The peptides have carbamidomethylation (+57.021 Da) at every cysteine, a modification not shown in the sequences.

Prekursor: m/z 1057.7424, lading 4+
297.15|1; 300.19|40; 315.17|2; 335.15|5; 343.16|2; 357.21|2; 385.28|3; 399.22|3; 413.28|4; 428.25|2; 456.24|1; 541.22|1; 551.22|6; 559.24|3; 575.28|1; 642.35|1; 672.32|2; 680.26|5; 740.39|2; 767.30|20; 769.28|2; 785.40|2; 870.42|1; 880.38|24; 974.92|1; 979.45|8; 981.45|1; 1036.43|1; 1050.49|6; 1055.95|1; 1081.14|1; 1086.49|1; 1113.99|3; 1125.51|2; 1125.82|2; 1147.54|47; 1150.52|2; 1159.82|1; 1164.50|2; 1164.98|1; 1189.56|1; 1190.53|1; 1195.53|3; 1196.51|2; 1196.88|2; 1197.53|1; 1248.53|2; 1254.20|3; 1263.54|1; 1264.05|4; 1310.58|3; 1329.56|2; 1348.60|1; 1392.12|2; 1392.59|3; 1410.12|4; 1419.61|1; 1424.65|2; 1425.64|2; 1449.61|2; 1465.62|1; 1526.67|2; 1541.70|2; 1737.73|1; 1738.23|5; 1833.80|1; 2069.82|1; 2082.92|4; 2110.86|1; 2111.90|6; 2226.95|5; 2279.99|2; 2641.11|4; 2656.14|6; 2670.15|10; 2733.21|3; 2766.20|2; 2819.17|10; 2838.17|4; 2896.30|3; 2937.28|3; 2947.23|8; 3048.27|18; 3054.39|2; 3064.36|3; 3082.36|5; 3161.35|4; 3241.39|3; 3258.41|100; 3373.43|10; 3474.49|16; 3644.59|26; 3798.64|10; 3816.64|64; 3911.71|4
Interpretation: SVLIGNGLTDPLTQ[Deamidated]YEHYRPMACGEGGYPAVLSESECR (0.45); alternatively SVLIGN[Deamidated]GLTDPLTQYEHYRPMACGEGGYPAVLSESECR (0.20)
Observed mass: 4226.940 Da
Marked peaks for the leading candidate: [(3258.41, "y28"), (1147.54, "y10"), (300.19, "b3"), (3644.59, "y32"), (880.38, "y7"), (767.30, "y6"), (3048.27, "y26"), (3474.49, "y30"), (3798.64, "y34-NH3"), (3373.43, "y29"), (2947.23, "y25"), (979.45, "y8"), (551.22, "y4"), (1050.49, "y9"), (680.26, "y5"), (335.15, "y2"), (3161.35, "y27"), (413.28, "b4"), (3911.71, "y35-NH3"), (1264.05, "y22++ iso1"), (3241.39, "y28-NH3"), (1310.58, "y11"), (385.28, "a4"), (3064.36, "b28-NH3"), (1424.65, "y13"), (1465.62, "y25-NH3++"), (1263.54, "y22++"), (1737.73, "y30++")]

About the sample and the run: The sample originates from Sordaria macrospora. The sample: strain: R19027 (wild type); genotype: wild type; genome: PRJNA391581; material: mycelium; time: 7 days; medium: BMM liquid medium; method: trypsin digestion, pH 8. Digestion: trypsin.